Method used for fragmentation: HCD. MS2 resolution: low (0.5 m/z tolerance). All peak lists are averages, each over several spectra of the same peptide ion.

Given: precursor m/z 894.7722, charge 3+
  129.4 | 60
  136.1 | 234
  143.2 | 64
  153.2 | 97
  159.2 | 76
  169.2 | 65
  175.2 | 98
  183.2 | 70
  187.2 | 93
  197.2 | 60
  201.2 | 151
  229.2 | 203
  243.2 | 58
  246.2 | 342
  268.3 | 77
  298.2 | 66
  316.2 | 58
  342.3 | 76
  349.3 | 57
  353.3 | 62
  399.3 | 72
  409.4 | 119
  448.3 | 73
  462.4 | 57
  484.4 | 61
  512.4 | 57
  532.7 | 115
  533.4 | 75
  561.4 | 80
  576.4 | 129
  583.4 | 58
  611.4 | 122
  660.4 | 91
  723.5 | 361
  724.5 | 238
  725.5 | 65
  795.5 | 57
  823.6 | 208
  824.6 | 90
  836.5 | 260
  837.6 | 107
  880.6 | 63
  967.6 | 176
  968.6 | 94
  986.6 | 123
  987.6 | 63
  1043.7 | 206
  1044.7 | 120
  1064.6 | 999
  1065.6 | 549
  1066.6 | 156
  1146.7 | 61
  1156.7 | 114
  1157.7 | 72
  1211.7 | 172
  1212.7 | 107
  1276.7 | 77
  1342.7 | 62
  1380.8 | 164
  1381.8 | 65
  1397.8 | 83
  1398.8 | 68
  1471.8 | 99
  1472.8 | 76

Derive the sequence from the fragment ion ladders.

The uncharged mass of the precursor at m/z 894.7722 (3+) is 2681.295 Da.

For the y series, read from the C-terminus and start from water plus a proton (19.018):
y1 175.2: +156.2 = R
y2 246.2: +71.0 = A
y4 462.4: +216.2 = possibly C + L/I, or D + T, or E + S (order not shown)
y5 576.4: +114.0 = N
y6 723.5: +147.1 = F
y7 836.5: +113.0 = L/I
y8 967.6: +131.1 = M
y9 1064.6: +97.0 = P
y10 1211.7: +147.1 = F
y ion 1397.8: +186.1 = possibly W, or A + D, or E + G, or S + V (order not shown)
Delta mass, final y ion to intact peptide (MH+): 1284.5 = residues not identified by this step

b ions read from the N-terminal end; the starting point is a proton (1.007):
b ion 512.4: +511.4 = residues not identified by this step
b ion 611.4: +99.0 = V
b ion 823.6: +212.2 = possibly D + P, or L/I + V (order not shown)
b ion 986.6: +163.0 = Y
b ion 1043.7: +57.1 = G
b ion 1156.7: +113.0 = L/I
b ion 1342.7: +186.0 = possibly W, or A + D, or E + G, or S + V (order not shown)
b ion 1471.8: +129.1 = E

The complement of y 1397.8 lies 128.8 from b 1156.7: E
The complement of y 1397.8 lies 57.2 from b 1342.7: G

What the steps support is {511.4}V{212.2}YGLEGEFPMLFN{216.2}AR; they leave the rest open. Mass does not tell L from I, so L stands for either.

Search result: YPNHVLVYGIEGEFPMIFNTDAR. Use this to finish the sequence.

The gap of 511.4 is YPNH, calculated 511.218.
The gap of 212.2 is LV, calculated 212.152.
The gap of 216.2 is TD, calculated 216.075.
Peptide mass: 2681.295 Da (calculated).

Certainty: high
Peaks accounted for: 1064.6 (y9) | 1065.6 (y9+i) | 723.5 (y6) | 246.2 (y2) | 836.5 (y7) | 136.1 (imm Y) | 823.6 (b7) | 1043.7 (b9) | 229.2 (y2-NH3) | 967.6 (y8) | 1211.7 (y10) | 576.4 (y5) | 986.6 (b8) | 611.4 (b5) | 1044.7 (b9+i) | 1156.7 (b10) | 1212.7 (y10+i) | 837.6 (y7+i) | 1471.8 (b13) | 175.2 (y1) | 824.6 (b7+i) | 1397.8 (y12) | 1472.8 (b13+i) | 1157.7 (b10+i) | 1398.8 (y12+i) | 987.6 (b8+i) | 1342.7 (b12) | 243.2 (b2-H2O) | 583.4 (a5) | 795.5 (a7) | 512.4 (b4) | 462.4 (y4)